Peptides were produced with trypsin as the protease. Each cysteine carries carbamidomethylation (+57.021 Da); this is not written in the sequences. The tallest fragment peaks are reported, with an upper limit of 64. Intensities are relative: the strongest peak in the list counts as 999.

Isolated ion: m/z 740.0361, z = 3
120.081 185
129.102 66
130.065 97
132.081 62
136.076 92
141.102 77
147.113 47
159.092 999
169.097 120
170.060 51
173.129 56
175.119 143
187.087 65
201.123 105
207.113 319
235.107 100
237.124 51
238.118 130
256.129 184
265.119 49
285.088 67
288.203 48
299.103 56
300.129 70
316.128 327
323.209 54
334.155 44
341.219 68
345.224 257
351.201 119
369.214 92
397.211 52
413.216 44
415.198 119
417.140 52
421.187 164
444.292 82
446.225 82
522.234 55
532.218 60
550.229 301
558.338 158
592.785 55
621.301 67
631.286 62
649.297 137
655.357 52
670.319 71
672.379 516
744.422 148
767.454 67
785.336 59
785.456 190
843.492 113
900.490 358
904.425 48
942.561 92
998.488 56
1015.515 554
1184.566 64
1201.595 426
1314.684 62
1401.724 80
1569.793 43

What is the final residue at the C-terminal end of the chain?
Arginine, symbol R.

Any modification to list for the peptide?
No.

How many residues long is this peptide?
Number of residues: 19.

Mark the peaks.
175.119 y1 +R, 288.203 y2 +L, 345.224 y3 +G, 444.292 y4 +V, 558.338 y5 +N, 672.379 y6 +N, 785.456 y7 +I, 900.490 y8 +D, 1015.515 y9 +D, 1201.595 y10 +W, 1314.684 y11 +I, 1401.724 y12 +S, 1569.793 y14 +PA, 235.107 b2 +SF, 421.187 b3 +W, 550.229 b4 +E, 649.297 b5 +V, 904.425 b8 +PAS, 655.357 y6-NH3, 998.488 y9-NH3, 1184.566 y10-NH3, 592.785 y10-NH3++, 532.218 b4-H2O, 631.286 b5-H2O, 207.113 a2, 522.234 a4, 621.301 a5, 141.102 internal PA-CO, 169.097 internal PA, 173.129 internal SI-CO, 201.123 internal SI, 238.118 internal PAS-H2O, 256.129 internal PAS, 316.128 internal WE, 334.155 internal FW, 369.214 internal PASI, 397.211 internal EVPA, 415.198 internal WEV, 417.140 internal WDD, 670.319 internal PASIWD, 120.081 F immonium, 159.092 W immonium

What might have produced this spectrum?
SFWEVPASIWDDINNVGLR, near certain, 99%
Probable co-eluting peptide: NGQLIQLPVAEIVVGDIAQIK [z=3] - 147.113 y1, 300.129 b3, 413.216 b4, 744.422 y7, 843.492 y8, 942.561 y9